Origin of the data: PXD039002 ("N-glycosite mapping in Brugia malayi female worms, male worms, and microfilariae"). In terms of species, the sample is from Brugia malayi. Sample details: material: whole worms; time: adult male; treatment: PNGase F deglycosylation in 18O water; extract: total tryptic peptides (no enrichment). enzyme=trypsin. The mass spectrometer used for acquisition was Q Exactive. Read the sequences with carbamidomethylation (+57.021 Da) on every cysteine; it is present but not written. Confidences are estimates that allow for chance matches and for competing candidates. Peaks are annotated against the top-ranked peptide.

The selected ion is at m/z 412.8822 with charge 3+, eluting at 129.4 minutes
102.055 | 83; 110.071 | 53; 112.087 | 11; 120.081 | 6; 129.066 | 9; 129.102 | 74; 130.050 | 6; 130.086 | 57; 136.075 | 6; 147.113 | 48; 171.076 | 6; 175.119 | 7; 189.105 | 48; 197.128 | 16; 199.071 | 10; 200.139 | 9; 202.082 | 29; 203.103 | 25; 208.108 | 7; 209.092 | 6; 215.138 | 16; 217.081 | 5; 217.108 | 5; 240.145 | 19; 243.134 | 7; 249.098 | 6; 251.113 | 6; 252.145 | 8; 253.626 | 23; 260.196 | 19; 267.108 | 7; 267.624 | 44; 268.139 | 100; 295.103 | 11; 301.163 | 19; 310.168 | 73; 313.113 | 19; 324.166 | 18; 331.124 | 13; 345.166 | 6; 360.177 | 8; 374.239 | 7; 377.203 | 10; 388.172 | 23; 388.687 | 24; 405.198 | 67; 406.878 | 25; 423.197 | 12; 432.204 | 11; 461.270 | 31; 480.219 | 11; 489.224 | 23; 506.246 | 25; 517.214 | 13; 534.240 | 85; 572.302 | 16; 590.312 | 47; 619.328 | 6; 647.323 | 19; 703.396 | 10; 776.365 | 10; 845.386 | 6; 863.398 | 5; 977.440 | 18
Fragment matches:
y1+ +K: 147.113
y2+ +L: 260.196
y3+ +N: 374.239
y4+ +S: 461.270
y5+ +E: 590.312
y6+ +I: 703.396
b2+ +[-17.0265]-QR: 268.139
b3+ +H: 405.198
b3++: 203.103
b4+ +E: 534.240
b4++: 267.624
b5+ +I: 647.323
b5++: 324.166
b6+ +E: 776.365
b6++: 388.687
b7+ +S: 863.398
b7++: 432.204
b8+ +N: 977.440
b8++: 489.224
y1-H2O+: 129.102
y1-NH3+: 130.086
y5-H2O+: 572.302
b2-NH3+: 251.113
b3-NH3+: 388.172
b4-NH3+: 517.214
b7-H2O+: 845.386
b7-H2O++: 423.197
b8-H2O++: 480.219
a2+: 240.145
a3+: 377.203
a4+: 506.246
a5+: 619.328
prec-H2O+++: 406.878
internal-ES-H2O: 199.071
internal-SN: 202.082
internal-EI-CO: 215.138
internal-ES: 217.081
internal-EI: 243.134
internal-HE-H2O: 249.098
internal-HE: 267.108
internal-ESN-H2O: 313.113
internal-ESN: 331.124
imm(E): 102.055
imm(H): 110.071
imm(R-NH3): 112.087
Plausible peptides:
  [-17.0265]-QRHEIESNLK - almost certain
Mods: cyclisation to pyroglutamate on the N-terminus; Formula: C52H85N17O18; Error: -0.9 ppm; Matched intensity: 81%; Precursor neutral mass: 1235.625 Da